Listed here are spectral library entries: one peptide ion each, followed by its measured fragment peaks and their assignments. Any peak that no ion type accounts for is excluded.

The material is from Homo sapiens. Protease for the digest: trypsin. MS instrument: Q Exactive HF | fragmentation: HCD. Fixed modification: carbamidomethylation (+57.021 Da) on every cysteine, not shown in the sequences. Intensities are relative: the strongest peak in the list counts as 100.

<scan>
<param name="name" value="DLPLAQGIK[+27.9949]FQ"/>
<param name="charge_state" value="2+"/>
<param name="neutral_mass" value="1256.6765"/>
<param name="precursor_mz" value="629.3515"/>
<peak_mz>101.072 120.082 130.050 147.077 201.125 229.120 277.119 282.183 294.145 326.173 327.206 410.241 439.247 450.240 620.336 638.342 748.389</peak_mz>
<rel>26 100 32 74 50 20 11 19 49 21 24 20 11 26 7 7 7</rel>
<annotation>"Imm-Q" "Imm-F" "y1-NH3+" "y1+" "a2+" "b2+" "y2-NH3+" "int(PLA)" "y2+" "b3+" "int(GIK[+27.9949])" "int(PLAQ)" "b4+" "y3+" "y5+" "b6+" "y6+"</annotation>
</scan>
Estimated confidence: 0.90

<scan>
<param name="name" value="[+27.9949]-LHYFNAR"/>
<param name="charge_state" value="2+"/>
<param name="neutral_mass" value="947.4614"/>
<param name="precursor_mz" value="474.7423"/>
<peak_mz>86.097 87.056 110.072 112.089 120.081 136.076 158.094 175.120 229.131 246.157 251.151 261.135 273.136 279.147 301.130 343.173 360.201 404.202 465.735 507.269 653.308 670.334</peak_mz>
<rel>100 4 88 4 29 35 7 29 4 3 27 22 4 42 5 6 7 13 23 34 4 70</rel>
<annotation>"Imm-L/I" "Imm-N" "Imm-H" "Imm-R-NH3" "Imm-F" "Imm-Y" "y1-NH3+" "y1+" "y2-NH3+" "y2+" "a2+" "b2-H2O+" "int(HY-CO)" "b2+" "int(HY)" "y3-NH3+" "y3+" "y6++" "precursor-H2O++" "y4+" "y5-NH3+" "y5+"</annotation>
</scan>
Estimated confidence: 0.85